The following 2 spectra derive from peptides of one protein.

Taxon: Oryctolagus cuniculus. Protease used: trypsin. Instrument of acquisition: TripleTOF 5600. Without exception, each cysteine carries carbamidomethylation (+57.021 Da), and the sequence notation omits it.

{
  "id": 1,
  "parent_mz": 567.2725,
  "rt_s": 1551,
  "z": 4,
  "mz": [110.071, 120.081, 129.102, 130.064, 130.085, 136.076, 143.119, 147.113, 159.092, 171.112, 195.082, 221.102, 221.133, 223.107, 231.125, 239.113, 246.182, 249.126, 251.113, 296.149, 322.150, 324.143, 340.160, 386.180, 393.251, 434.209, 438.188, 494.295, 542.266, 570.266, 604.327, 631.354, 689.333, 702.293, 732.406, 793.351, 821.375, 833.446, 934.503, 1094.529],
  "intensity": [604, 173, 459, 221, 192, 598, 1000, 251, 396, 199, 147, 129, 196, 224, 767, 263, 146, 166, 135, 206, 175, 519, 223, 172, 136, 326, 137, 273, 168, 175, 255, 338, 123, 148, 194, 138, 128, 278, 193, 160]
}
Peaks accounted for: 110.07 is imm(H); 120.08 is imm(F); 129.10 is y1-18; 130.09 is y1-17; 136.08 is imm(Y); 143.12 is a2; 147.11 is y1; 159.09 is imm(W); 171.11 is b2; 221.10 is internal TH-18; 239.11 is internal TH; 246.18 is y2; 249.13 is internal TF; 322.15 is internal TTH-18; 340.16 is internal TTH; 386.18 is internal HTF; 393.25 is y3; 438.19 is internal HWN; 494.30 is y4; 604.33 is b6-18; 631.35 is y5; 732.41 is y6; 833.45 is y7; 934.50 is y8; 1094.53 is y9
Likeliest peptide: GIDAKHWNSYCTTTHTFVK
Match confidence: secure

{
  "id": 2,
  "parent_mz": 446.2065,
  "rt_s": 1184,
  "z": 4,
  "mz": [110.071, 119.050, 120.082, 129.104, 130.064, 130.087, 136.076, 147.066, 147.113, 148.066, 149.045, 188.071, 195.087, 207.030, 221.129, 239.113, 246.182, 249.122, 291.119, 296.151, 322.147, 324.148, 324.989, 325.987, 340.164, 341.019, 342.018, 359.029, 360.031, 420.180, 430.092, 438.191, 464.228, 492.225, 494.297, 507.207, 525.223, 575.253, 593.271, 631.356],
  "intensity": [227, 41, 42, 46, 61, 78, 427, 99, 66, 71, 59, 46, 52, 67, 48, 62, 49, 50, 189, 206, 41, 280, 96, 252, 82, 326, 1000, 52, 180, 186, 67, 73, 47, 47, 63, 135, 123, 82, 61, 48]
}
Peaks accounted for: 110.07 is imm(H); 120.08 is imm(F); 129.10 is y1-18; 130.09 is y1-17; 136.08 is imm(Y); 147.11 is y1; 246.18 is y2; 296.15 is a2; 324.15 is b2; 340.16 is internal TTH; 420.18 is b3-18; 438.19 is b3; 494.30 is y4; 507.21 is b4-18; 525.22 is b4; 631.36 is y5
Likeliest peptide: HWNSYCTTTHTFVK
Match confidence: secure

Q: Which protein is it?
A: Beta-nerve growth factor (NGF, A0A384V8Y9).

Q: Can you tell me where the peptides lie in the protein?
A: GIDAKHWNSYCTTTHTFVK (191-209), HWNSYCTTTHTFVK (196-209).

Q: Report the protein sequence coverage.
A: 8% of the sequence (19 out of 241 residues).